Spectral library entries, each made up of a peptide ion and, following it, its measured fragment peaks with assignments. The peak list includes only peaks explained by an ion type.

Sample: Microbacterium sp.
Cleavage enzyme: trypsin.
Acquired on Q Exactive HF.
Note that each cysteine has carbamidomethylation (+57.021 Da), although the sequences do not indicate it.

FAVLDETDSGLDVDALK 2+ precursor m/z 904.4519
129.102 3 y1-H2O
130.086 3 y1-NH3
143.118 2 internal-AV-CO
147.113 8 y1
171.113 4 internal-AV
185.165 11 internal-VL-CO
191.118 27 a2
201.123 2 internal-LD-CO
213.160 6 internal-VL
219.113 100 b2
229.118 6 internal-LD
245.076 5 internal-DE
260.197 5 y2
284.197 3 internal-AVL
286.140 2 internal-GLD
318.181 45 b3
328.117 2 internal-DET-H2O
328.186 8 internal-VLD
331.234 11 y3
346.125 2 internal-DET
358.161 3 internal-LDE
373.171 2 internal-DSGL
399.225 2 internal-AVLD
401.166 2 internal-DVDA
403.271 4 a4
431.267 3 b4
446.261 15 y4
528.278 2 b5-H2O
545.330 14 y5
660.358 9 y6
830.462 10 y8
917.495 15 y9
918.497 16 y9 isotope
1032.519 11 y10
1115.558 2 y11-H2O
1133.569 16 y11
1244.603 3 y12-H2O
1262.615 10 y12
1377.641 19 y13
1490.733 9 y14
Estimated confidence: firm, 99%

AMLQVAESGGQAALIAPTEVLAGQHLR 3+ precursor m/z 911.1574
203.086 33 b2
217.136 24 internal-ML-CO
242.150 33 internal-LQ
245.133 7 internal-ML
316.171 14 b3
341.217 4 internal-LQV
373.189 5 internal-MLQ
444.226 14 b4
543.292 7 b5
610.346 7 y5
611.340 4 internal-PTEVLA
614.334 4 b6
681.374 6 y6
794.462 8 y7
893.528 6 y8
1220.671 100 y11
1291.709 75 y12
1404.780 28 y13
1517.885 17 y14
Estimated confidence: firm, 99%

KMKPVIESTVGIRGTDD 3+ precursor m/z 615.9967
129.113 4 R immonium
134.045 5 y1
143.118 3 internal-GI-CO
169.134 16 internal-PV-CO
171.076 9 internal-ST-H2O
171.113 3 internal-GI
173.129 13 internal-TV-CO
189.087 4 internal-ST
197.129 13 internal-PV
201.124 4 internal-TV
215.139 9 internal-IE-CO
243.136 4 internal-IE
249.073 4 y2
260.143 10 b2
310.214 3 internal-PVI
327.214 3 internal-GIR
345.179 3 internal-STVG
388.238 9 b3
439.253 5 internal-PVIE
563.239 4 y5
584.358 10 b5
676.331 10 y6
697.440 4 b6
733.349 100 y7
826.482 3 b7
832.417 41 y8
933.471 18 y9
1014.569 3 b9
1020.488 23 y10
1149.539 11 y11
Estimated confidence: firm, 99%